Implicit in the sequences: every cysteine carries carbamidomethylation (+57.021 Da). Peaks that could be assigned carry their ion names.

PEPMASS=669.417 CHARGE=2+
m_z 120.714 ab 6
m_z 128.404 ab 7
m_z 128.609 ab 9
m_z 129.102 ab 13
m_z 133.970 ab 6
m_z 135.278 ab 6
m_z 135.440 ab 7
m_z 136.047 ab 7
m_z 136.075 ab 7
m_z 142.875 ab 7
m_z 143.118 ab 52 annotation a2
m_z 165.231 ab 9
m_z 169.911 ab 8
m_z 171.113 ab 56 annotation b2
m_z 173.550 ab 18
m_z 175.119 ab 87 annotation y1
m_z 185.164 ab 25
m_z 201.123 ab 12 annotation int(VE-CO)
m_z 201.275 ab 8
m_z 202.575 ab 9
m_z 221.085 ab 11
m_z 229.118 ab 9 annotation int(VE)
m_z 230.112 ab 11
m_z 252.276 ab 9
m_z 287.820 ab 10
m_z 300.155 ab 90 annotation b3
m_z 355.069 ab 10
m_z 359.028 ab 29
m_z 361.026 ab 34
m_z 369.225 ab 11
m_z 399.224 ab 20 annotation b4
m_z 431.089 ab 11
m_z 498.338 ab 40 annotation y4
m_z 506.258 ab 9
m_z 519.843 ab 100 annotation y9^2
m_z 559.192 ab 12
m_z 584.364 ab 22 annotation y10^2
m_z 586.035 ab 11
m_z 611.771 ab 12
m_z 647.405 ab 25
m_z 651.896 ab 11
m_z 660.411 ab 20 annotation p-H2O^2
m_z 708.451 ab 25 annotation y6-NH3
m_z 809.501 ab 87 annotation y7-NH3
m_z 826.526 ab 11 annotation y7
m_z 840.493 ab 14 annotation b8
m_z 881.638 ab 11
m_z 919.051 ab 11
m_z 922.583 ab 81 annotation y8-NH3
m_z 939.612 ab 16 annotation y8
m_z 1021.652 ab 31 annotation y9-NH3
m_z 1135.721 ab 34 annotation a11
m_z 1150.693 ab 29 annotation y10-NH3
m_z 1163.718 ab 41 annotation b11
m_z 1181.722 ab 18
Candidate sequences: {"AVEVLTARPILR": 0.99}
Mods: none; Formula: C60H108N18O16; Monoisotopic mass: 1336.8191 Da; Explained intensity: 68%; Bonds covered: 6 of 11

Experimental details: Proteins were subjected to digestion with trypsin. These spectra were measured on Orbitrap Fusion.